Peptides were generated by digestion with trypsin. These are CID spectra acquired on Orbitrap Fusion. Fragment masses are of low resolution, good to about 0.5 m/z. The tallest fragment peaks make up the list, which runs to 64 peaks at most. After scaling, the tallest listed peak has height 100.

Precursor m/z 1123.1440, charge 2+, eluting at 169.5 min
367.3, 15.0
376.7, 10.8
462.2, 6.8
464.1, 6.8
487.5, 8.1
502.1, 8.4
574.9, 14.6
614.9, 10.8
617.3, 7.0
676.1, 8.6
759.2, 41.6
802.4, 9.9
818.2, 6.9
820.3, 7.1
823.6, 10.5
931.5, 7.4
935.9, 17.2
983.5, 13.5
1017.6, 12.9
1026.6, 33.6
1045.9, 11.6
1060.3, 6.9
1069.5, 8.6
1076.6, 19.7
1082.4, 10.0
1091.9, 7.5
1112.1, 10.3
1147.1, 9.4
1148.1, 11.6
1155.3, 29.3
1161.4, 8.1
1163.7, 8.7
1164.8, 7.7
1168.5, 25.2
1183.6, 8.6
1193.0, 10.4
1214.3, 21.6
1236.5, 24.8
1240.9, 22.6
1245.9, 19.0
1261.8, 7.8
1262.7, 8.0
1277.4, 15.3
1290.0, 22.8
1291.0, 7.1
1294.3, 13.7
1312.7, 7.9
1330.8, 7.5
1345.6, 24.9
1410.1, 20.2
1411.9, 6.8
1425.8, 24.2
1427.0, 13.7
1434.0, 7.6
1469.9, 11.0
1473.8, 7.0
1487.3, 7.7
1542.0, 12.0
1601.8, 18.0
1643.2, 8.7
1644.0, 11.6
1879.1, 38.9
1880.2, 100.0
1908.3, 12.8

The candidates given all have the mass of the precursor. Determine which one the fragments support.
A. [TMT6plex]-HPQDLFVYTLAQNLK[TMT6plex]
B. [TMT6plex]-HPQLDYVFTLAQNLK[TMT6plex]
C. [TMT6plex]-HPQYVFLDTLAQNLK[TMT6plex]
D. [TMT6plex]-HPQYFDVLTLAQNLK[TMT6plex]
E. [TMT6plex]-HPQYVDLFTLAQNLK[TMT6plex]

The answer is B, [TMT6plex]-HPQLDYVFTLAQNLK[TMT6plex].

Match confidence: 0.99
Interpreted peaks: y8 at 1163.7, y9 at 1262.7, y14 at 1879.1, b1 at 367.3, b2 at 464.1, b5 at 820.3, b6 at 983.5, b7 at 1082.4, b9 at 1330.8, b9-H2O at 1312.7, y5 or b5-H2O at 802.4, y10 or b10-H2O at 1425.8, y8 isotope at 1164.8